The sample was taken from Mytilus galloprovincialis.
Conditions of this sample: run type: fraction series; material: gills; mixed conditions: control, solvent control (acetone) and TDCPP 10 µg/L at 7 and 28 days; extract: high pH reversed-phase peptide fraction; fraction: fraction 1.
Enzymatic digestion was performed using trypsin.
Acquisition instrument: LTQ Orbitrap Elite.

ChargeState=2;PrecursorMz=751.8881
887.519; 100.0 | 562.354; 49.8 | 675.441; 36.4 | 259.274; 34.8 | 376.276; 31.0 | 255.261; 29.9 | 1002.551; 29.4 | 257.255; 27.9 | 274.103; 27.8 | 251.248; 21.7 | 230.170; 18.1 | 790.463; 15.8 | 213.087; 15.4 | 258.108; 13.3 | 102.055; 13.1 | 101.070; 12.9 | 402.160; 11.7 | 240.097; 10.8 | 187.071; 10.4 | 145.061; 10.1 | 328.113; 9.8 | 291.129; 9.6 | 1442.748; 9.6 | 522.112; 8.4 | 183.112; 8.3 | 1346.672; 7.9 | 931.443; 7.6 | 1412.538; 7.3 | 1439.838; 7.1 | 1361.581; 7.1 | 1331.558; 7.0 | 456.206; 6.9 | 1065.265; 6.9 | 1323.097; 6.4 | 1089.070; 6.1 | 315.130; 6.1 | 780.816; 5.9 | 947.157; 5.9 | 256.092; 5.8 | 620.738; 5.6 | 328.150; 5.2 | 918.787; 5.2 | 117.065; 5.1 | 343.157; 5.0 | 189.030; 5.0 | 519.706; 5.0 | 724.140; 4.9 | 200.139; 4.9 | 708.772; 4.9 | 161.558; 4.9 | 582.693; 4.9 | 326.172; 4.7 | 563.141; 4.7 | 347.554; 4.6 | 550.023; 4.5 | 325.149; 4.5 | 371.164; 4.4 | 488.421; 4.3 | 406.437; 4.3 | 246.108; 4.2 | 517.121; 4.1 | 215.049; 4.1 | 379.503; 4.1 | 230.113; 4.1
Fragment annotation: 376.276 = y1 +K[TMT6plex] | 562.354 = y2 +W | 675.441 = y3 +L | 790.463 = y4 +D | 887.519 = y5 +P | 1002.551 = y6 +D | 145.061 = b2 +SG | 274.103 = b3 +E | 402.160 = b4 +Q | 256.092 = b3-H2O | 117.065 = a2 | 246.108 = a3 | 187.071 = GE internal | 213.087 = DP internal | 230.113 = EQ-CO internal | 240.097 = EQ-H2O internal | 258.108 = EQ internal | 315.130 = GEQ internal | 326.172 = PDL internal | 328.113 = DPD internal | 101.070 = imm. Q | 102.055 = imm. E | 230.170 = tag ion
Suggested sequence: SGEQVDPDLWK[TMT6plex]
Posterior probability: 99%
Modifications: a TMT 6/10/11-plex tag on K11; Formula: C64[13C]4H104N15[15N]O22; Theoretical neutral mass: 1501.7616 Da; Mass error: +0.1 ppm; Intensity explained: 57%; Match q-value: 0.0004; Species: Mytilus galloprovincialis; Neutral mass: 1501.762 Da